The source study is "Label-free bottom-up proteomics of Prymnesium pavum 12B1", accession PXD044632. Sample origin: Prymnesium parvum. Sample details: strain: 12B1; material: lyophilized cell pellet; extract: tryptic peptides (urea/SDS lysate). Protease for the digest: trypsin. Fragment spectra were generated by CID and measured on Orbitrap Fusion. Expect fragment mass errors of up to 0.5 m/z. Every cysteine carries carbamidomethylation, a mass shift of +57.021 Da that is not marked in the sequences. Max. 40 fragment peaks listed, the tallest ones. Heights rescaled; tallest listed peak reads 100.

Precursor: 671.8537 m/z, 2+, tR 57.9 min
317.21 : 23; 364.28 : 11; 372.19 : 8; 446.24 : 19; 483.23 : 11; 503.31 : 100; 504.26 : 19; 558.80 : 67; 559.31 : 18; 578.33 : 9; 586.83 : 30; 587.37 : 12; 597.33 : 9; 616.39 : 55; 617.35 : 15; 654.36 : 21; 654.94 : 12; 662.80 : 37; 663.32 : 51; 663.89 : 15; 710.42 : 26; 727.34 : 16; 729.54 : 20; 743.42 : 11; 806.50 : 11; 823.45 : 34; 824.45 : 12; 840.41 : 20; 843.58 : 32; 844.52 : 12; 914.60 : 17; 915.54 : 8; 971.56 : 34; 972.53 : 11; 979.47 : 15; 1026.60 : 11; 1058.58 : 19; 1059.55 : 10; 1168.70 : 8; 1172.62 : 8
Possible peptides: {"VANSGANLLGEAAR": "99%"}
PTMs: none | Molecular formula: C55H95N19O20 | Monoisotopic mass: 1341.7001 Da | Error: -5.4 ppm | Intensity explained: 73% | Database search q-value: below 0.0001 | Protein match: Uncharacterized protein (AB1Y20_021734, A0AB34JN27) | Position in protein: 742-755 | Protein's organism: Prymnesium parvum | Order taken from the database: V1-A2
Annotated peaks:
y3: 317.21
b4: 372.19
y4: 446.24
b6-NH3: 483.23
y5: 503.31
y5 13C: 504.26
y12 2+: 586.83
b7-NH3: 597.33
y6: 616.39
y6 13C: 617.35
parent-H2O 2+: 663.32
b8-NH3: 710.42
b8: 727.34
y7: 729.54
b9-NH3: 823.45
b9-NH3 13C: 824.45
b9: 840.41
y8: 843.58
y8 13C: 844.52
y9: 914.60
y9 13C: 915.54
y10: 971.56
y10 13C: 972.53
b11: 1026.60
y11: 1058.58
y11 13C: 1059.55
b13: 1168.70
y12: 1172.62